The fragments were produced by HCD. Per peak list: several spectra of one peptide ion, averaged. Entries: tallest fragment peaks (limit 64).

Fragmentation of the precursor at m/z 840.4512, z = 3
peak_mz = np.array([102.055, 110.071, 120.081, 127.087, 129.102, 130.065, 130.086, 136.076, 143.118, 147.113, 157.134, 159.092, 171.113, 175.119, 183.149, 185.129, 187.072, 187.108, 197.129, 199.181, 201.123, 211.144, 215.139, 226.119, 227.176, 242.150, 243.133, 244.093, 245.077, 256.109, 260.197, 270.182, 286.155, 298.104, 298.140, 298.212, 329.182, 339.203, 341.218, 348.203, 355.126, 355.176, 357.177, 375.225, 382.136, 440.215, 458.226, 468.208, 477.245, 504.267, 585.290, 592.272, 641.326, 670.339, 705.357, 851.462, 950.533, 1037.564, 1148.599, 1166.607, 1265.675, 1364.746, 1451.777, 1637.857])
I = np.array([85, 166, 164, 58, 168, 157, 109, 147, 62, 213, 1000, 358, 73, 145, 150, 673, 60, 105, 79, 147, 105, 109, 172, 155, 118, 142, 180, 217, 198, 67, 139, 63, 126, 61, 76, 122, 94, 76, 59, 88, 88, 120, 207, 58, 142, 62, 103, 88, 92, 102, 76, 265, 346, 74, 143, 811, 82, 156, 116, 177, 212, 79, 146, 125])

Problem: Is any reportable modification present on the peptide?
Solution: Negative.

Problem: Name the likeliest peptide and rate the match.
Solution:
1. AIIEDAGLVWSVVESVPIHEDIK, probability 99%

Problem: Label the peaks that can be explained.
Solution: 102.055 imm E, 110.071 imm H, 129.102 y_1-H2O, 130.086 y_1-NH3, 143.118 internal GL-CO, 147.113 y_1, 157.134 a_2, 159.092 imm W, 171.113 internal GL, 183.149 internal PI-CO, 185.129 b_2, 187.072 internal DA, 187.108 internal SV, 197.129 internal VP, 199.181 internal II-CO, 211.144 internal PI, 215.139 internal IE-CO, 227.176 internal II, 242.150 internal AGL, 243.133 internal IE, 244.093 internal DAG, 245.077 internal ED, 260.197 y_2, 270.182 internal GLV, 286.155 internal VW, 298.212 b_3, 341.218 internal AGLV, 348.203 internal PIH, 357.177 internal DAGL, 375.225 y_3, 382.136 internal HED, 477.245 internal PIHE, 504.267 y_4, 592.272 internal PIHED, 641.326 y_5, 670.339 b_7, 705.357 internal PIHEDI, 851.462 y_7, 950.533 y_8, 1037.564 y_9, 1148.599 y_10-H2O, 1166.607 y_10, 1265.675 y_11, 1364.746 y_12, 1451.777 y_13, 1637.857 y_14